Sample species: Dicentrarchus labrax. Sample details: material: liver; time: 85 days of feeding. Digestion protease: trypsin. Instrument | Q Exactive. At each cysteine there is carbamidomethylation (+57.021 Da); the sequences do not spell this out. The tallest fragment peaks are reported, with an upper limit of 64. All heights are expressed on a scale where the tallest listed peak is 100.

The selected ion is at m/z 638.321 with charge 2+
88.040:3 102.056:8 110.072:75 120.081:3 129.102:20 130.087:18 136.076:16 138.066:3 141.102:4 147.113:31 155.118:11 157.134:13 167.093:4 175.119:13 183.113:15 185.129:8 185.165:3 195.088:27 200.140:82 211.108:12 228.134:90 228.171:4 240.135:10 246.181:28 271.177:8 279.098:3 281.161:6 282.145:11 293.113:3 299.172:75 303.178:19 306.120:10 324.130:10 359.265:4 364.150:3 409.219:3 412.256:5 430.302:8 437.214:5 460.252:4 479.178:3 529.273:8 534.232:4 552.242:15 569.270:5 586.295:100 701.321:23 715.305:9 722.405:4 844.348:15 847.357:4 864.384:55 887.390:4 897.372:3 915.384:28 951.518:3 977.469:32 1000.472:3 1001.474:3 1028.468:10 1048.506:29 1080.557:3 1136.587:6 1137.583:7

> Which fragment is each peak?
y5 at 586.30, b2 at 228.13, a2 at 200.14, b3 at 299.17, y7 at 864.38, y8 at 977.47, y9 at 1048.51, y6 at 701.32, y2 at 303.18, imm Y at 136.08, internal LA-CO at 157.13, y1 at 175.12, b2-NH3 at 211.11, b3-NH3 at 282.15, internal LA at 185.13, imm E at 102.06, y4 at 529.27, a3 at 271.18, b3-H2O at 281.16, b4 at 412.26, y5-NH3 at 569.27, y7-NH3 at 847.36, internal YD at 279.10, imm D at 88.04

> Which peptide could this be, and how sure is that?
NLAIYDGPEQR 0.99

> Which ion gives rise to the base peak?
The peak at m/z 586.295 is y5: the last 5 residues (GPEQR), charge 1+.